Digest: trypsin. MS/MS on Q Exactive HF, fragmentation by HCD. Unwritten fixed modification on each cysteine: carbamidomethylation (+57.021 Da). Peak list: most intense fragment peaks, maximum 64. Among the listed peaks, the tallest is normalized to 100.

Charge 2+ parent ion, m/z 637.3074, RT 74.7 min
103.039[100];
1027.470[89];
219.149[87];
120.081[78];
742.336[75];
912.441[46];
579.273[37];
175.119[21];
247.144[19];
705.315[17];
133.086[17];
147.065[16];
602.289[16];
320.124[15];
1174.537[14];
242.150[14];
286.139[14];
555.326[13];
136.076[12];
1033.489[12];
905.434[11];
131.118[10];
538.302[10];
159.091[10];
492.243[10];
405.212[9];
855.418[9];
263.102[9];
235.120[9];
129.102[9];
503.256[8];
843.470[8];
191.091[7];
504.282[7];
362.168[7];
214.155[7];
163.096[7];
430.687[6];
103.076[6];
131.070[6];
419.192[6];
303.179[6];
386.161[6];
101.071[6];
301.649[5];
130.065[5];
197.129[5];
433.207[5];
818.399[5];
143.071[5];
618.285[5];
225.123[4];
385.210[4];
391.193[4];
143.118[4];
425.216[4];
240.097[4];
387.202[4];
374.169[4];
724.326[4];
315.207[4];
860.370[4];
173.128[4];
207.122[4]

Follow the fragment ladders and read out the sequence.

The precursor sits at m/z 637.3074 with charge 2+, so the neutral mass is 1272.600 Da.

In the y series, reading runs from the C-terminus and begins at water plus a proton (19.018):
y1 175.119: +156.101 = R
y3 391.193: +216.074 = a gap that fits D + T, or E + S (order open)
y4 492.243: +101.050 = T
y5 579.273: +87.030 = S
y6 742.336: +163.063 = Y
y7 855.418: +113.082 = L/I
y8 912.441: +57.023 = G
y9 1027.470: +115.029 = D
y10 1174.537: +147.067 = F
Between the last y ion and the whole peptide (MH+): 99.07 = V

Beginning at a proton (1.007), read the b ions from the N-terminus:
b2 247.144: +246.137 = a gap that fits F + V (order open)
b3 362.168: +115.024 = D
b4 419.192: +57.024 = G

Result: VFDGLYST[216.074]R, incomplete where a mass is shown. L is written for L/I.

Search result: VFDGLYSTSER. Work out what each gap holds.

Gap 216.074 -> SE (216.075)
Total: 1272.599 Da calculated, 1272.600 Da from the precursor.

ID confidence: very high, 99%
Labelled peaks:
120.081 → immonium F
136.076 → immonium Y
175.119 → y(1)
219.149 → a(2)
247.144 → b(2)
263.102 → internal FD
286.139 → internal DGL
320.124 → internal FDG
362.168 → b(3)
374.169 → y(3)-17
391.193 → y(3)
419.192 → b(4)
433.207 → internal FDGL
492.243 → y(4)
579.273 → y(5)
724.326 → y(6)-18
742.336 → y(6)
855.418 → y(7)
912.441 → y(8)
1027.470 → y(9)
1174.537 → y(10)